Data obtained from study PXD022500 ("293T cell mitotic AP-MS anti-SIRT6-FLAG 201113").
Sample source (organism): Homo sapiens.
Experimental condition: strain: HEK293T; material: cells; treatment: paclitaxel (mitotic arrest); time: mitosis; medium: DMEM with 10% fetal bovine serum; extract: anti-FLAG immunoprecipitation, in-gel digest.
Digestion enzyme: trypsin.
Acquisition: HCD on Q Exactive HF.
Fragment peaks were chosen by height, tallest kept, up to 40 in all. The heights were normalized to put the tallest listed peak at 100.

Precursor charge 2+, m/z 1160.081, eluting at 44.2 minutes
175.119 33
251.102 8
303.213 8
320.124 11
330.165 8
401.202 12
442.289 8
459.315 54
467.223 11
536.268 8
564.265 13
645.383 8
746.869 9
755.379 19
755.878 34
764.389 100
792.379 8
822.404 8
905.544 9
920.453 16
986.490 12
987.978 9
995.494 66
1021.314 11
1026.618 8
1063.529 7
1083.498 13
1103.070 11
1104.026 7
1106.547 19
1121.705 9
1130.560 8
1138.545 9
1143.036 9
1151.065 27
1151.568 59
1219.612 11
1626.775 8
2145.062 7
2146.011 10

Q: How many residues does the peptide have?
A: Length: 18 residues.

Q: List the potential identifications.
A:
1. ITDAYLDQYLWYEADKRR	0.99

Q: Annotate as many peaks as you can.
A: 764.389 y11^2+, 995.494 y15^2+, 1151.568 parent-17^2+, 459.315 y3, 755.878 y11-17^2+, 175.119 y1, 1151.065 parent-18^2+, 755.379 y11-18^2+, 1106.547 y8-17, 564.265 b5, 1083.498 b9, 401.202 b4, 986.490 y15-18^2+, 1219.612 y9-17, 792.379 b7, 442.289 y3-17, 645.383 y5, 536.268 a5, 330.165 b3

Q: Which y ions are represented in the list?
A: y1, y3, y5, y11 and y15.

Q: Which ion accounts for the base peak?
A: The signal at m/z 764.389 corresponds to y11^2+, namely the last 11 residues (QYLWYEADKRR), charge 2+.

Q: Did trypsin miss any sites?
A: The enzyme failed to cut after K16 and R17, giving a count of 2.